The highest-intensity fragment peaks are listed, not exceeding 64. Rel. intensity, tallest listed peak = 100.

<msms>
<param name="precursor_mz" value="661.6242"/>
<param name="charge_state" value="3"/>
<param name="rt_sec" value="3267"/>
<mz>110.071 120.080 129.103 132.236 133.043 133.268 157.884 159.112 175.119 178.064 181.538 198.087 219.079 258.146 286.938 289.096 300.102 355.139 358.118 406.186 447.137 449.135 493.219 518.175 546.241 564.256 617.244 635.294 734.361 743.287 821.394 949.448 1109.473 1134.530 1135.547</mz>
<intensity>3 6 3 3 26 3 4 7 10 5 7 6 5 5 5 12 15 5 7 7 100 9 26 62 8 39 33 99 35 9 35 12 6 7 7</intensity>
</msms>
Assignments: 175.119 = y1; 406.186 = y3; 493.219 = y4; 564.256 = y5; 635.294 = y6; 734.361 = y7; 821.394 = y8; 949.448 = y9; 1109.473 = y10; 300.102 = b3; 447.137 = b4; 518.175 = b5; 617.244 = b6; 546.241 = y5-H2O; 743.287 = b8-H2O; 219.079 = internal M(ox)A; 258.146 = internal AVS; 289.096 = internal C(cam)Q; 133.043 = imm(C(cam))
Best candidate: C(pyrocam)GVM(ox)AVSGLC(cam)QSVAASC(cam)AR
Confidence: moderate
Not ruled out: none

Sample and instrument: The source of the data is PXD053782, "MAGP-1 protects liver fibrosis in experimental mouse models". The sample originates from Mus musculus. Proteins were digested with trypsin. Recorded with HCD fragmentation (instrument: LTQ Orbitrap Elite).